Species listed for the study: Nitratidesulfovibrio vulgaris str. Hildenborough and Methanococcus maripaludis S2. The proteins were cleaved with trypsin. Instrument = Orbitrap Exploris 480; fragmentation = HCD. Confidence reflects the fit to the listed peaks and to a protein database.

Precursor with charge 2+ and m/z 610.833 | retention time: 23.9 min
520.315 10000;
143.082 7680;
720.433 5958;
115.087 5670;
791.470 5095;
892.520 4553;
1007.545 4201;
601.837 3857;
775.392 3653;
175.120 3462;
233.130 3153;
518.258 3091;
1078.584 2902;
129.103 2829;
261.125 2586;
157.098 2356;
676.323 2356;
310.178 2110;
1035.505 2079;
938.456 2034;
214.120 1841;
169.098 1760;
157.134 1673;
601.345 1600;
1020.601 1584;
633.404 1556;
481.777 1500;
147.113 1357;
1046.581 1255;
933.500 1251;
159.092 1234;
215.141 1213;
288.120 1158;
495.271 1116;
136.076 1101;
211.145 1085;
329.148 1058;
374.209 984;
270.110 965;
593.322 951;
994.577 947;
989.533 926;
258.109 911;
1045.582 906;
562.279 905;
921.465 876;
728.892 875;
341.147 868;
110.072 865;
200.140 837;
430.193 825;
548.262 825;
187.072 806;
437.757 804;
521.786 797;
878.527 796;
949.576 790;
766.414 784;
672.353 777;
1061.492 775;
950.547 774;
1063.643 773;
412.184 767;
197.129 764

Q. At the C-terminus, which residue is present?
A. Lysine (K).

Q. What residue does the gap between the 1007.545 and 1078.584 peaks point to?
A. Gap: 71.039 | Match: alanine (A) | Residue mass: 71.037

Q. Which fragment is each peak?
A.
a2	115.087
y1-H2O	129.103
Y immonium	136.076
b2	143.082
y1	147.113
int(AD)	187.072
int(LP)	211.145
b3	214.120
int(AAD)	258.109
int(ADT-H2O)	270.110
int(ADT)	288.120
y2	310.178
b4	329.148
int(PLY)	374.209
b5-H2O	412.184
b5	430.193
y8-H2O 2+	437.757
y9-H2O 2+	495.271
y4	520.315
y5	633.404
y6	720.433
y7	791.470
y8	892.520
y9-H2O	989.533
y9	1007.545
y10	1078.584

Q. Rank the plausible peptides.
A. AAADTASLPLYK
ID confidence: high, 99%
Other possibilities: none close
Probably co-isolated: ALPYVQNMQR (2+), giving y1 175.120, y4 548.262, y5 676.323, y6 775.392, y7 938.456, y8 1035.505